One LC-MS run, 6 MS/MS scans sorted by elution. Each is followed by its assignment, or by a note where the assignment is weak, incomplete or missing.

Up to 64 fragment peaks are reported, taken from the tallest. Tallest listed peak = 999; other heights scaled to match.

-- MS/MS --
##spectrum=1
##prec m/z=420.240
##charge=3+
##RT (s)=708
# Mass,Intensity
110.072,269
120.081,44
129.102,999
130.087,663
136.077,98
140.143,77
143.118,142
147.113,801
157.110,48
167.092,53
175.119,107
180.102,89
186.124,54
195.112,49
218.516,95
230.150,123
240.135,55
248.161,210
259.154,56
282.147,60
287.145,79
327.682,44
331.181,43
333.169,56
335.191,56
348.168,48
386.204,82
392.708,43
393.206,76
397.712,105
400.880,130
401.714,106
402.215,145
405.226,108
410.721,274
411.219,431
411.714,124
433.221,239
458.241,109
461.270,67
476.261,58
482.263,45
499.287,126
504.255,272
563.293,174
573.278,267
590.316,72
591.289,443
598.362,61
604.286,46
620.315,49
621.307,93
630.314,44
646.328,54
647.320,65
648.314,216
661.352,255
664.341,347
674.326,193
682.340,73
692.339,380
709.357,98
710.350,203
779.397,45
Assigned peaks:
129.102,y1-18
147.113,y1
130.087,y1-17
661.352,y5
499.287,b4
386.204,b3
287.145,y4-17^2
590.316,y4
461.270,y3
598.362,b5
240.135,b2-17
167.092,y2^2
482.263,b4-17
331.181,y5^2
Potential peptides:
* KQEIVAEKE[Carbamidomethyl]K, probability 40%
* KQEIVAEK[Carbamidomethyl]EK, probability 35%
The fragments leave the site open.

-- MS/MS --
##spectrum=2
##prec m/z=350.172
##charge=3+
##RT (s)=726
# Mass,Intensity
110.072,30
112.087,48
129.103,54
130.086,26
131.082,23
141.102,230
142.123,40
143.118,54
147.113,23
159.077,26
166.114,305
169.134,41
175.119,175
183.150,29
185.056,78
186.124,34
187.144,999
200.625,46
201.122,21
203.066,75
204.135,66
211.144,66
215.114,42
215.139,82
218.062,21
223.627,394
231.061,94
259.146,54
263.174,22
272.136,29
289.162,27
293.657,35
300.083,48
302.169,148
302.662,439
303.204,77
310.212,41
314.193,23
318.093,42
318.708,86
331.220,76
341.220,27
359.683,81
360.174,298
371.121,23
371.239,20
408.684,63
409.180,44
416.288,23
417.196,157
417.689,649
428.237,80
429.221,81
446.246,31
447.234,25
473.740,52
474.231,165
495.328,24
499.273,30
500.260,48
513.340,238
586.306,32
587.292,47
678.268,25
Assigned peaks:
187.144,a2
417.689,y7^2
302.662,y5^2
223.627,y3^2
166.114,y2^2
360.174,y6^2
175.119,y1
474.231,y8^2
302.169,a3
231.061,int DD
215.139,b2
429.221,y3-17
428.237,y3-18
185.056,int DS-18
331.220,y2
203.066,int DS
408.684,y7-18^2
259.146,y4^2
300.083,int DDS-18
500.260,y4-17
112.087,R-17 immonium
587.292,y5-17
409.180,y7-17^2
215.114,y3-17^2
318.093,int DDS
293.657,y5-18^2
586.306,y5-18
446.246,y3
499.273,y4-18
272.136,int N[Deamidated]R
159.077,int SA
314.193,y2-17
131.082,int SA-28
Potential peptides:
* TLDDSAN[Deamidated]RR, probability 99%

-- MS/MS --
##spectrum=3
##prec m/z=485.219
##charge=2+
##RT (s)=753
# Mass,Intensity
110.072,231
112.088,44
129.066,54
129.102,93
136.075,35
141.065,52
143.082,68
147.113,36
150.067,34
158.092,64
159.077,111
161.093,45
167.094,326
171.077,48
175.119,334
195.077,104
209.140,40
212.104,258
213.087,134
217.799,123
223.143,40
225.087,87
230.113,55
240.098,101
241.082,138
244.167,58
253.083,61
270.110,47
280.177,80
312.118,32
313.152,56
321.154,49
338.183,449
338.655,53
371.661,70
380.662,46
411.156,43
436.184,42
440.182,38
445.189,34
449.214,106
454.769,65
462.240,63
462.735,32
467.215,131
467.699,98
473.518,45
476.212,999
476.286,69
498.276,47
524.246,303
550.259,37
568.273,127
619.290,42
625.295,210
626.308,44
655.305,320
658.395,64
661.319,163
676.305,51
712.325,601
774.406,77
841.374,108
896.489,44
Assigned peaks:
476.212,precursor-18^2
712.325,y5
338.183,y2
175.119,y1
524.246,y3
625.295,y4
241.082,b2-17
841.374,y6
240.098,b2-18
158.092,y1-17
313.152,y4^2
230.113,a2
321.154,y2-17
112.088,R-17 immonium
136.075,Y immonium
Potential peptides:
* QESTE[Carbamidomethyl]YR, probability 75%

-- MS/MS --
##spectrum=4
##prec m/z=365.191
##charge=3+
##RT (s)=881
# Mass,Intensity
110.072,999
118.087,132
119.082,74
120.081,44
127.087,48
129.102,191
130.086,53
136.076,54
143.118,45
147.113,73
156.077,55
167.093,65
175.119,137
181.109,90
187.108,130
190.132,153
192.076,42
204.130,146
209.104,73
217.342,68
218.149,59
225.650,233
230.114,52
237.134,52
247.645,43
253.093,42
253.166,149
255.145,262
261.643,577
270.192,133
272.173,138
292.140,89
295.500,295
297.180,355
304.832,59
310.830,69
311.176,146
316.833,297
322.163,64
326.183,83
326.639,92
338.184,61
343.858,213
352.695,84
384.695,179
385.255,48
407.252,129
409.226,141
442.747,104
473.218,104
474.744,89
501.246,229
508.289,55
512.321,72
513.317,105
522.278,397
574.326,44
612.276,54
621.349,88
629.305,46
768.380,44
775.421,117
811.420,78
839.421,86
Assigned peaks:
110.072,H immonium
261.643,b4^2
522.278,b4
255.145,y2
343.858,precursor-64^3
384.695,b6^2
253.166,b2-17
204.130,b3^2
311.176,b5^2
270.192,b2
118.087,y1
407.252,b3
775.421,b7-64
473.218,y4
181.109,int AH-28
621.349,b5
839.421,b7
326.183,y3
811.420,a7
209.104,int AH
508.289,y5-64
237.134,y2-18
127.087,b2-17^2
768.380,b6
253.093,int HD
Potential peptides:
* LRHDVM[Oxidation]AHV, probability 99%

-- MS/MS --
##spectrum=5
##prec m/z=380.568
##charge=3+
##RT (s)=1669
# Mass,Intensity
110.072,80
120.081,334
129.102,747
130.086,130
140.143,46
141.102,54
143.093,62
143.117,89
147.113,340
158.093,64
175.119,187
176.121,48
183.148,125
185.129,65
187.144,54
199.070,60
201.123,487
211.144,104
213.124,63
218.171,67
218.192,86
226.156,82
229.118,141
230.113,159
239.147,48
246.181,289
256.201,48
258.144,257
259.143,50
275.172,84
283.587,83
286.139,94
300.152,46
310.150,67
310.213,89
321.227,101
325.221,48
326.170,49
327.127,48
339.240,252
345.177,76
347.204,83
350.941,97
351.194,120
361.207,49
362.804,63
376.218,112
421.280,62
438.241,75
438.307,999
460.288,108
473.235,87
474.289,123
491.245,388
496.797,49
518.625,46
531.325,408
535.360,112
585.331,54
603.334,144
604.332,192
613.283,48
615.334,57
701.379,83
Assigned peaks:
438.307,b4
129.102,y1-18
491.245,y4
147.113,y1
258.144,y2-17
339.240,b3
604.332,y5
130.086,y1-17
351.194,y6^2
376.218,y3
535.360,b5
211.144,b4-17^2
321.227,b3-18
310.213,int PIV
473.235,y4-18
275.172,y2
701.379,y6
226.156,b2
421.280,b4-17
496.797,b9^2
326.170,int PLD
Potential peptides:
* KPIVPLDTQK isolated at M+1, probability 99%

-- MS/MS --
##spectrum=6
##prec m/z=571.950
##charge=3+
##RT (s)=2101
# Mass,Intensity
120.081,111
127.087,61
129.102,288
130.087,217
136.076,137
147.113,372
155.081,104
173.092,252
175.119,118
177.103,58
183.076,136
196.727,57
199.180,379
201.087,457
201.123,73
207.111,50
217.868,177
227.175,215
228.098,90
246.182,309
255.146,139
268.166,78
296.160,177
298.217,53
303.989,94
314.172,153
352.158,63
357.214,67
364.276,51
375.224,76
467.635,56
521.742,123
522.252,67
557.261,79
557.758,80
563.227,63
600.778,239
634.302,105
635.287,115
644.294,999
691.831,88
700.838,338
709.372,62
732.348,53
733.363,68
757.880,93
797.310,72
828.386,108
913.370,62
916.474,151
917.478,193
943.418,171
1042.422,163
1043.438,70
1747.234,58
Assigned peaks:
644.294,y12^2
201.087,b2
199.180,int LL-28
147.113,y1
700.838,y13^2
246.182,y2
129.102,y1-18
173.092,a2
600.778,y11^2
130.087,y1-17
227.175,int LL
296.160,b3-18
943.418,y8
314.172,b3
183.076,b2-18
521.742,y9^2
635.287,y12-18^2
828.386,y7
634.302,y6
691.831,y13-18^2
557.758,y10^2 isotope
557.261,y10^2
375.224,y3
201.123,int LS
357.214,y3-18
Potential peptides:
* EALLSSAVDH[Carbamidomethyl]GSDEVK, probability 65%
* EALLSSAVDHGSD[Carbamidomethyl]EVK, probability 10%
The fragments leave the site open.

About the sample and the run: The analysed material came from Homo sapiens. Protease used: trypsin. Mass spectrometer Q Exactive, fragmentation HCD.